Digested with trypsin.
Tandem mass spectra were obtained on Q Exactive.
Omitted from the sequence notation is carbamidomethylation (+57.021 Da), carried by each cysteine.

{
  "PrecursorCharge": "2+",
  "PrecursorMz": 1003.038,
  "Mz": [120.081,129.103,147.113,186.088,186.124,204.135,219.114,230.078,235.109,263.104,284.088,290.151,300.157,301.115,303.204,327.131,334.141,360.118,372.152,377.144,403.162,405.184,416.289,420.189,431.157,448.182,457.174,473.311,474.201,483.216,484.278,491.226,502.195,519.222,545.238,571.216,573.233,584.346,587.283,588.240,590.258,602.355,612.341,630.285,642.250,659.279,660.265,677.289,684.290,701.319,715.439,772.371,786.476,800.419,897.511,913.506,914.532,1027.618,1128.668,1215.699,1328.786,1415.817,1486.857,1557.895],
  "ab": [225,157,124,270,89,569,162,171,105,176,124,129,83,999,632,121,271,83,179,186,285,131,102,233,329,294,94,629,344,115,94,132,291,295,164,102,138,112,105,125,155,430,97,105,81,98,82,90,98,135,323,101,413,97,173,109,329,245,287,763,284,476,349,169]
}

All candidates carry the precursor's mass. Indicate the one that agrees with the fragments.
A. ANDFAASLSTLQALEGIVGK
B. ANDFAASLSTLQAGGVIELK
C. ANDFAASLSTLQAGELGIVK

A: ANDFAASLSTLQALEGIVGK.

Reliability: almost certain, 98%
Fragment assignments: y1 +K (147.113); y2 +G (204.135); y3 +V (303.204); y4 +I (416.289); y5 +G (473.311); y6 +E (602.355); y7 +L (715.439); y8 +A (786.476); y9 +Q (914.532); y10 +L (1027.618); y11 +T (1128.668); y12 +S (1215.699); y13 +L (1328.786); y14 +S (1415.817); y15 +A (1486.857); y16 +A (1557.895); b2 +AN (186.088); b3 +D (301.115); b4 +F (448.182); b5 +A (519.222); b6 +A (590.258); b7 +S (677.289); y1-H2O (129.103); y2-H2O (186.124); y6-H2O (584.346); y9-NH3 (897.511); b3-NH3 (284.088); b4-NH3 (431.157); b5-NH3 (502.195); b6-NH3 (573.233); b7-H2O (659.279); b7-NH3 (660.265); b8-H2O (772.371); a4 (420.189); a5 (491.226); int(FA) (219.114); int(ND) (230.078); int(DF-CO) (235.109); int(DF) (263.104); int(FAA) (290.151); int(LEG) (300.157); int(DFA) (334.141); int(NDF) (377.144); Imm-F (120.081)